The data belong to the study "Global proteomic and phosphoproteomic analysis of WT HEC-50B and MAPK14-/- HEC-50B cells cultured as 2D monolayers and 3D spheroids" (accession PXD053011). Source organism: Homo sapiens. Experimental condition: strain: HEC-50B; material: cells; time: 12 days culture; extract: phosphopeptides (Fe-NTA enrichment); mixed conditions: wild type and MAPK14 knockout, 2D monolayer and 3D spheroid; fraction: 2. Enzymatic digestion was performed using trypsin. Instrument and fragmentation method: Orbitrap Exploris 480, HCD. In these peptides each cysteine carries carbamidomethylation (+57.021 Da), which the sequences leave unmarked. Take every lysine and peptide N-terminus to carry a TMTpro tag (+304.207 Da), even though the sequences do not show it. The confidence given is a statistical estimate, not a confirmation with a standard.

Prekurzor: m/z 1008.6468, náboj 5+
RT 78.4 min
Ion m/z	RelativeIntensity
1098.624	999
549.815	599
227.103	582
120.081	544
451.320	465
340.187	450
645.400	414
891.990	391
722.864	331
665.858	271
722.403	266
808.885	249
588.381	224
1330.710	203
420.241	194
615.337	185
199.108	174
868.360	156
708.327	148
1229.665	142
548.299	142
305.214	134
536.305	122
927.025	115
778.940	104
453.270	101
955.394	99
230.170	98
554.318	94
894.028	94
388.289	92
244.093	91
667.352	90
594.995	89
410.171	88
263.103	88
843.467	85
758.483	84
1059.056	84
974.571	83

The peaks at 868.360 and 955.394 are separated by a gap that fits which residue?
Measured gap 87.034 versus residue mass 87.032: a match to serine (S).

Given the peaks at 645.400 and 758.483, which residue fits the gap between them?
A residue mass of 113.084, that of leucine or isoleucine (L/I), matches the observed gap of 113.083.

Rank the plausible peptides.
DQCCSGKGDM[Oxidation]S[Phospho]DEDDENEFFDAPEIITMPENLGHK (confidence 0.98)

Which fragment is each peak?
imm(F) = 120.081, internal-PE-CO = 199.108, internal-PE = 227.103, internal-EN = 244.093, internal-FD = 263.103, intact tag = 305.214, internal-PEI = 340.187, internal-FFD = 410.171, b1 = 420.241, y1 = 451.320, internal-PEII = 453.270, b2 = 548.299, y7^2 = 549.815, internal-PEIIT = 554.318, y2 = 588.381, y13^3 = 594.995, y8^2 = 615.337, y3 = 645.400, y9^2 = 665.858, b3 = 708.327, y10^2 = 722.403, b7^2 = 722.864, y4 = 758.483, y11^2 = 778.940, b9^2 = 808.885, y12^2 = 843.467, b4 = 868.360, y13^2 = 891.990, b5 = 955.394, y7 = 1098.624, y8 = 1229.665, y9 = 1330.710

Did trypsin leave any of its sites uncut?
The count is 1, after K7.

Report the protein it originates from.
Oxysterol-binding protein 1 (OSBP, P22059), residues 341 to 375.